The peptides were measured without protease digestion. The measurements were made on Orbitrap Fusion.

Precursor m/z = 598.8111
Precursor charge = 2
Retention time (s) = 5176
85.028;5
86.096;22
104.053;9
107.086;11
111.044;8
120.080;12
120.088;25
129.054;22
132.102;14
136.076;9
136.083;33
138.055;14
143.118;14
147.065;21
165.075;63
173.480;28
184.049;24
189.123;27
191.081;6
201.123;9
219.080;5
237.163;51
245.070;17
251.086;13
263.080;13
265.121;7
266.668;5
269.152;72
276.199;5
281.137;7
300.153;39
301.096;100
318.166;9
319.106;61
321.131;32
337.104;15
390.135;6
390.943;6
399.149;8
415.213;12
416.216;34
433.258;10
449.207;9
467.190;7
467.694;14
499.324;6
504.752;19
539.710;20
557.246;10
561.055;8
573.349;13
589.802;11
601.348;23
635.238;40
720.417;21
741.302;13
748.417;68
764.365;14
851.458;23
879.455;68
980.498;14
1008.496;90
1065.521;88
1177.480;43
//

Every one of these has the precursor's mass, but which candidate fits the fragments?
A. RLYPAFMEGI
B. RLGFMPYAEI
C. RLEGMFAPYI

A. Match counts for b and y ions: 12 for A, 2 for B and 2 for C.

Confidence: 0.99
Interpreted peaks: 86.096 imm L/I | 104.053 imm M | 120.080 imm F | 132.102 y1 | 136.076 imm Y | 189.123 y2 | 300.153 y3-H2O | 318.166 y3 | 433.258 b3 | 449.207 y4 | 504.752 b8++ | 573.349 a5 | 589.802 parent-H2O++ | 601.348 b5 | 720.417 a6 | 748.417 b6 | 764.365 y7 | 851.458 a7 | 879.455 b7 | 980.498 a8 | 1008.496 b8 | 1065.521 b9